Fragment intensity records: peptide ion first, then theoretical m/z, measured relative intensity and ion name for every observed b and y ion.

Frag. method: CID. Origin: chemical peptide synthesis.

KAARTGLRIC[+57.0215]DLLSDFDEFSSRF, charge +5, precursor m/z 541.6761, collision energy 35
166.086 7 y1+
176.780 1 b5+++
195.787 1 b6+++
200.139 1 b2+
205.113 1 y3++
214.142 1 b4++
233.482 1 b7+++
248.629 1 y4++
271.176 1 b3+
285.515 1 b8+++
293.177 1 b6++
322.164 29 y5++
322.187 29 y2+
323.210 3 b9+++
376.554 5 b10+++
386.685 6 y6++
409.219 25 y3+
427.278 2 b4+
444.198 8 y7++
452.591 3 b12+++
484.312 21 b9++
490.285 24 b13+++
496.251 84 y4+
517.733 3 y8++
519.296 15 b14+++
528.325 6 b5+
557.638 78 b15+++
564.327 1 b10++
575.246 24 y9++
585.347 2 b6+
606.661 48 b16+++
621.840 4 b11++
643.320 42 y5+
645.004 42 b17+++
675.304 1 y11++
678.382 5 b12++
688.018 100 b18+++
698.431 3 b7+
726.349 2 y18+++
731.846 1 y12++
734.924 3 b13++
737.041 5 b19+++
766.051 1 b20+++
772.362 7 y6+
778.440 2 b14++
789.360 1 y13++
795.062 1 b21+++
835.954 17 b15++
847.096 1 b22+++
854.532 1 b8+
859.424 1 y22+++
869.375 2 y14++
887.389 1 y7+
909.488 1 b16++
967.002 1 b17++
967.616 2 b9+
1003.967 1 y16++
1031.523 1 b18++
1139.544 1 y19++

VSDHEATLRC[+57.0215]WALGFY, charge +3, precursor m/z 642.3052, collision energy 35
182.081 2 y1+
302.135 1 b3+
320.140 1 b6++
329.150 6 y2+
370.664 1 b7++
386.171 8 y3+
427.206 1 b8++
439.194 1 b4+
499.255 9 y4+
505.257 3 b9++
570.292 3 y5+
585.272 1 b10++
593.297 1 y9++
643.821 1 y10++
678.312 8 b11++
679.340 1 y11++
713.830 19 b12++
740.321 1 b7+
756.372 2 y6+
770.372 43 b13++
798.883 42 b14++
812.390 1 y13++
853.405 1 b8+
869.904 1 y14++
872.417 100 b15++
916.402 1 y7+
1009.506 1 b9+
1072.503 1 y8+
1169.537 1 b10+
1185.587 1 y9+

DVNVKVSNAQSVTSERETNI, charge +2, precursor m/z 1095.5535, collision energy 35
329.146 7 b3+
428.214 13 b4+
476.235 1 y4+
528.278 2 b10++
556.309 3 b5+
568.283 1 y10++
571.794 1 b11++
621.328 1 b12++
632.312 17 y11++
632.336 17 y5+
655.377 28 b6+
715.368 1 b14++
742.409 6 b7+
761.379 7 y6+
768.368 1 y14++
817.903 2 y15++
848.411 31 y7+
856.452 7 b8+
857.940 5 b16++
881.950 27 y16++
922.461 14 b17++
927.489 5 b9+
931.484 17 y17++
949.458 50 y8+
972.985 6 b18++
988.506 20 y18++
1030.006 21 b19++
1038.040 72 y19++
1048.527 12 y9+
1055.548 7 b10+
1135.559 42 y10+
1142.580 1 b11+
1241.648 9 b12+
1263.618 24 y11+
1334.655 24 y12+
1342.696 4 b13+
1429.728 1 b14+
1448.698 24 y13+
1535.730 100 y14+
1558.771 4 b15+
1634.798 50 y15+
1714.872 1 b16+
1762.893 17 y16+
1861.961 1 y17+

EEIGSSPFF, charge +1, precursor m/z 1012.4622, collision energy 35
313.155 7 y2+
372.177 2 b3+
410.207 100 y3+
429.198 4 b4+
497.239 36 y4+
516.230 2 b5+
584.271 5 y5+
603.262 40 b6+
641.293 21 y6+
700.315 5 b7+
754.377 95 y7+
847.383 34 b8+
883.420 1 y8+

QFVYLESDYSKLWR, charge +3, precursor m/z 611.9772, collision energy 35
175.119 1 y1+
181.103 1 y2++
237.645 1 y3++
276.134 3 b2+
301.692 1 y4++
345.208 2 y5++
361.198 3 y2+
375.203 3 b3+
426.740 18 y6++
474.282 5 y3+
484.253 3 y7++
527.769 43 y8++
538.266 2 b4+
592.291 78 y9++
602.377 15 y4+
648.833 87 y10++
651.350 1 b5+
680.825 1 b11++
689.409 3 y5+
730.364 100 y11++
737.367 1 b12++
779.899 57 y12++
780.393 57 b6+
830.406 1 b13++
852.473 2 y6+
853.433 4 y13++
867.425 1 b7+
967.500 1 y7+
982.452 1 b8+
1054.532 1 y8+
1183.574 1 y9+

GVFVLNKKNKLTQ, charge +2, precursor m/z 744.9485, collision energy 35
248.124 3 y2+
304.166 8 b3+
361.208 2 y3+
366.224 1 y6++
403.234 5 b4+
430.272 1 y7++
487.293 3 y8++
489.303 5 y4+
516.318 5 b5+
543.835 7 y9++
564.848 7 b10++
593.369 9 y10++
603.346 7 y5+
621.390 19 b11++
630.361 2 b6+
666.904 14 y11++
671.914 100 b12++
716.438 2 y12++
731.441 8 y6+
758.456 2 b7+
859.536 7 y7+
886.551 5 b8+
973.579 18 y8+
1000.594 2 b9+
1086.663 13 y9+
1128.689 8 b10+
1185.731 3 y10+
1241.773 10 b11+
1332.800 1 y11+
1342.821 12 b12+

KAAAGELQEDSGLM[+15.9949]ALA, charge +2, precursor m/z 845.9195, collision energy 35
271.176 1 b3+
274.176 1 y3+
342.214 2 b4+
385.214 1 b8++
399.235 1 b5+
421.212 2 y4+
449.735 1 b9++
507.249 1 b10++
528.278 6 b6+
534.296 1 y5+
550.765 1 b11++
579.275 1 b12++
591.317 1 y6+
635.817 1 b13++
641.362 8 b7+
678.349 4 y7+
709.335 14 b14++
744.854 51 b15++
769.420 14 b8+
793.376 13 y8+
801.396 100 b16++
898.463 6 b9+
922.419 3 y9+
1013.490 5 b10+
1050.477 4 y10+
1100.522 4 b11+
1157.543 2 b12+
1163.561 2 y11+
1270.627 7 b13+
1292.604 1 y12+
1349.625 2 y13+
1417.663 3 b14+
1420.662 2 y14+
1488.700 1 b15+
1491.700 1 y15+
1562.737 1 y16+

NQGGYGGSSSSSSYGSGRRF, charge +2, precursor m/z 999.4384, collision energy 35
322.187 5 y2+
357.152 3 b4+
478.288 3 y3+
520.215 1 b5+
535.310 1 y4+
577.237 2 b6+
595.781 1 y11++
639.297 5 y12++
679.363 7 y6+
682.813 4 y13++
711.324 5 y14++
721.290 2 b8+
739.835 14 y15++
808.322 6 b9+
821.366 11 y16++
842.427 8 y7+
849.877 9 y17++
878.388 39 y18++
895.354 12 b10+
916.899 100 b19++
929.459 7 y8+
942.417 21 y19++
982.386 88 b11+
1016.491 2 y9+
1069.418 2 b12+
1103.523 6 y10+
1156.450 2 b13+
1190.555 4 y11+
1277.587 2 y12+
1319.513 3 b14+
1376.535 1 b15+
1421.640 1 y14+
1463.567 6 b16+
1478.662 3 y15+
1676.690 6 b18+

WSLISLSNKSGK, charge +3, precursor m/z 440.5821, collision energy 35
147.113 1 y1+
204.134 2 y2+
267.156 3 y5++
274.119 11 b2+
291.166 4 y3+
310.672 22 y6++
367.214 5 y7++
387.203 2 b3+
410.730 36 y8++
467.272 46 y9++
500.287 1 b4+
515.290 3 b9++
523.814 100 y10++
533.304 2 y5+
558.806 5 b10++
567.330 76 y11++
587.317 15 b11++
587.319 15 b5+
620.336 6 y6+
700.403 1 b6+
733.420 1 y7+
787.435 1 b7+
820.452 2 y8+
933.536 1 y9+
1029.573 1 b9+

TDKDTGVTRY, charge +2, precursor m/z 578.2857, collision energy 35
182.081 1 y1+
217.082 2 b2+
281.129 1 b5++
338.182 4 y2+
345.177 5 b3+
348.687 1 y6++
359.174 1 b7++
406.201 1 y7++
409.698 1 b8++
439.230 17 y3+
460.204 27 b4+
470.248 100 y8++
487.749 27 b9++
527.762 12 y9++
538.298 7 y4+
561.251 9 b5+
595.320 27 y5+
618.273 2 b6+
696.367 51 y6+
717.341 5 b7+
811.394 58 y7+
818.389 1 b8+
939.489 6 y8+
974.490 1 b9+
1054.516 1 y9+